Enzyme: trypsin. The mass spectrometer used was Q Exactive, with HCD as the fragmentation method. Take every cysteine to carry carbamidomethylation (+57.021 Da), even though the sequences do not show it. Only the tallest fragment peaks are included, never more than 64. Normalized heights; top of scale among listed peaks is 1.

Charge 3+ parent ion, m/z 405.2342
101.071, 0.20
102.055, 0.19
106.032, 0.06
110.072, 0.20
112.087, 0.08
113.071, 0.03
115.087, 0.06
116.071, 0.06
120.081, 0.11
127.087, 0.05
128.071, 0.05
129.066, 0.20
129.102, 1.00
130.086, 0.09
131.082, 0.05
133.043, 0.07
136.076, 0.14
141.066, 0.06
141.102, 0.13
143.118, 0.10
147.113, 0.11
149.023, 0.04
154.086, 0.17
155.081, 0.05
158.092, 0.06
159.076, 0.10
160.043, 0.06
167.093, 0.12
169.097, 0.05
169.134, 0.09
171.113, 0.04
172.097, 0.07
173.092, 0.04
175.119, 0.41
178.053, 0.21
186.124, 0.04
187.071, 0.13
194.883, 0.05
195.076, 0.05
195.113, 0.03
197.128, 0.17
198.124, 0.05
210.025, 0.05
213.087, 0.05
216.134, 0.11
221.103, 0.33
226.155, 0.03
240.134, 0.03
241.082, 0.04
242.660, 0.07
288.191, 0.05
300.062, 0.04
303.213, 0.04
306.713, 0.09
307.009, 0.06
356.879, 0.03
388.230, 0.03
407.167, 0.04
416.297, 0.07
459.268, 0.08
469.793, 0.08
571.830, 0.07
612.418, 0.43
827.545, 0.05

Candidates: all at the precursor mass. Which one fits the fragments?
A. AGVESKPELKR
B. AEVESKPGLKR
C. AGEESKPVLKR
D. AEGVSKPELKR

Best fit: C

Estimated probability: 99%
Explained peaks: a2 = 101.071, immonium E = 102.055, immonium R-NH3 = 112.087, b2 = 129.066, y1-NH3 = 158.092, y1 = 175.119, y2 = 303.213, y5++ = 306.713, y3 = 416.297, y8-H2O++ = 469.793, y10++ = 571.830, y5 = 612.418, y7 = 827.545